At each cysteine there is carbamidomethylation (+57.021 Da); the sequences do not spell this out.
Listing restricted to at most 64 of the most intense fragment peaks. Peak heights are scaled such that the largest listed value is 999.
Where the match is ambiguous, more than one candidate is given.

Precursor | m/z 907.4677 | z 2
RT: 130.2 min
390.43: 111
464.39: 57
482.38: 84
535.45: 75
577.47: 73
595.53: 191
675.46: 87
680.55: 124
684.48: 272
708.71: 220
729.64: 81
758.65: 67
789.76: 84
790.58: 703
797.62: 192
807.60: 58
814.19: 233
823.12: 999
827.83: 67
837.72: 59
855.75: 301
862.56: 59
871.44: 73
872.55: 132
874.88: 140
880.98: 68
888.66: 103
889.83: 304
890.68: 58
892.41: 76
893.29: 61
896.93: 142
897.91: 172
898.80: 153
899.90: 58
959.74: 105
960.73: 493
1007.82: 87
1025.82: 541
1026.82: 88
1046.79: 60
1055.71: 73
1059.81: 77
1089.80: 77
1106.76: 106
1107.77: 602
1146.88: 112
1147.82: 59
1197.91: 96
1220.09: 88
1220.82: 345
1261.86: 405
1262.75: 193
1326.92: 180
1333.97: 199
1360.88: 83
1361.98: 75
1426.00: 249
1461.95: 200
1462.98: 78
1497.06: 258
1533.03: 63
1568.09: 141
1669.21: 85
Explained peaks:
1261.86 → y11
684.48 → y6
1461.95 → y13
1262.75 → y11+i
797.62 → y7
1146.88 → y10
1360.88 → y12
1462.98 → y13+i
1059.81 → y9
1361.98 → y12+i
535.45 → b6-H2O
1533.03 → y14
1147.82 → y10+i
Proposed sequence: PAIATVDSYVISYTGEK (confident)
Modifications: none; Precursor mass error: +3.5 ppm; Taxon: Homo sapiens; Termini: one end was not made by the enzyme

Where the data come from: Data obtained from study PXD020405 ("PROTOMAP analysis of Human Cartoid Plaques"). The sample was sourced from Homo sapiens. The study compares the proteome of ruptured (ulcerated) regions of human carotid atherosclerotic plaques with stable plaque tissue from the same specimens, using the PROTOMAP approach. The sample: material: carotid atherosclerotic plaque tissue; clinical group: carotid atherosclerosis; method: SDS-PAGE in-gel tryptic digest, label-free LC-MS/MS; fraction: gel band 2. Protein digestion was performed with trypsin. Fragment ions were generated by CID. Fragment masses are of low resolution, good to about 0.5 m/z.